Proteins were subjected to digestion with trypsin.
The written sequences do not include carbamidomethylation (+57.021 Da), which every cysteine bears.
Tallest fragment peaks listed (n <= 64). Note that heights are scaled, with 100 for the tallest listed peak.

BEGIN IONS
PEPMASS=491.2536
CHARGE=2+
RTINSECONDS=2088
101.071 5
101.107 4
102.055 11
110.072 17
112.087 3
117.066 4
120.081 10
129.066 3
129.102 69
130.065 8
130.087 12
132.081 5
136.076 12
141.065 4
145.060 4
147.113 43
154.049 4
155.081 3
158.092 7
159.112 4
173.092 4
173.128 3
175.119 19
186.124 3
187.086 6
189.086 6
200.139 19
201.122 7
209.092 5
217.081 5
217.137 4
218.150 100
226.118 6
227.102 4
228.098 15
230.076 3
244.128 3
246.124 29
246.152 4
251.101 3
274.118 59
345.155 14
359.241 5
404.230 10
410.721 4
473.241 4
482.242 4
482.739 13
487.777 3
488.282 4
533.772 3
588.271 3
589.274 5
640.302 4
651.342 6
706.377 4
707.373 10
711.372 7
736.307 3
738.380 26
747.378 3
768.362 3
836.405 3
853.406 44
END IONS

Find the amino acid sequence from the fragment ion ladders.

Taking the precursor at m/z 491.2536 with its charge of 2+, we get a neutral mass of 980.493 Da.

The y ladder begins at 19.018 (water plus a proton) and is read from the C-terminus:
y1 175.119: +156.101 = R
y2 246.152: +71.033 = A
y3 359.241: +113.089 = L/I
y4 488.282: +129.041 = E
y5 651.342: +163.060 = Y
y6 738.380: +87.038 = S
y7 853.406: +115.026 = D
What is left from the last y ion to MH+: 128.09 = K

The match is KDSYELAR (calculated mass 980.493 Da). Telling L from I takes more than these masses.

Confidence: confident, 99%
Fragment annotation: a1 101.107; imm(E) 102.055; imm(R-NH3) 112.087; imm(Y) 136.076; y1-NH3 158.092; y1 175.119; b2-H2O 226.118; b2-NH3 227.102; b2 244.128; y2 246.152; y3 359.241; precursor-H2O(2+) 482.242; precursor-NH3(2+) 482.739; y4 488.282; y5 651.342; y6 738.380; y7 853.406